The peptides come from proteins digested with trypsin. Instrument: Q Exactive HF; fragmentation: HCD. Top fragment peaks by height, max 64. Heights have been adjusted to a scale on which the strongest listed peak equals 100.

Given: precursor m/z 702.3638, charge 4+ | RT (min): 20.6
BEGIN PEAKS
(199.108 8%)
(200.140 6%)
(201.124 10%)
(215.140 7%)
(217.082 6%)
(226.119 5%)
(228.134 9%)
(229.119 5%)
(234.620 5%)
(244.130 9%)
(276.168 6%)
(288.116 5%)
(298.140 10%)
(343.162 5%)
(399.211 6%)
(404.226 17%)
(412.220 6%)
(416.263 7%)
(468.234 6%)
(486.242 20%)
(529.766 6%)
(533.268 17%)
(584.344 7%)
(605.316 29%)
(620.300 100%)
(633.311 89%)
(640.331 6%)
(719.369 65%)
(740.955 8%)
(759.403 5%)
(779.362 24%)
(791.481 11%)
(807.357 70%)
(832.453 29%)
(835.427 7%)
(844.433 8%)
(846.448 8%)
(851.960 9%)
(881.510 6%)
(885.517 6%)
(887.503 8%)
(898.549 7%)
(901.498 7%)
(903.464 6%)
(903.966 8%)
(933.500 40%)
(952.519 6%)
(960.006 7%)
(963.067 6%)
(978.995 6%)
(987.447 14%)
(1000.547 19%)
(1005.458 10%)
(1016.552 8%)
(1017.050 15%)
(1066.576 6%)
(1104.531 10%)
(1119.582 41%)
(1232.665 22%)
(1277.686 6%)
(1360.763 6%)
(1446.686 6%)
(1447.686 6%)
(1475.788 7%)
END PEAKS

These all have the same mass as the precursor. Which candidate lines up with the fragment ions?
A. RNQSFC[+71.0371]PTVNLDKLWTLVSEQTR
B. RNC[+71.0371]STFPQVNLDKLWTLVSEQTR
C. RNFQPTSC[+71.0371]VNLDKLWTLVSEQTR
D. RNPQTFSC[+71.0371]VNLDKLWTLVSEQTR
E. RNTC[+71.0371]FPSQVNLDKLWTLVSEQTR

Choice A (RNQSFC[+71.0371]PTVNLDKLWTLVSEQTR). b and y ion matches: 22 for A, 17 for B, 17 for C, 17 for D and 17 for E.

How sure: very likely
What each peak is: 276.168 y2; 404.226 y3; 533.268 y4; 620.300 y5; 719.369 y6; 832.453 y7; 933.500 y8; 1119.582 y9; 1232.665 y10; 1360.763 y11; 1475.788 y12; 851.960 y14(2+); 901.498 y15(2+); 1000.547 y17(2+); 399.211 b3; 486.242 b4; 633.311 b5; 807.357 b6; 1005.458 b8; 1104.531 b9; 1446.686 b12; 844.433 b14(2+); 468.234 b4-H2O; 234.620 b4-H2O(2+); 987.447 b8-H2O; 835.427 b14-H2O(2+); 978.995 b16-H2O(2+); 605.316 a5; 779.362 a6; 199.108 internal PT; 200.140 internal NL-CO; 201.124 internal TV; 215.140 internal TL; 217.082 internal SE; 228.134 internal NL; 229.119 internal LD; 244.130 internal DK; 343.162 internal NLD; 412.220 internal PTVN; 640.331 internal PTVNLD; 1447.686 b12+i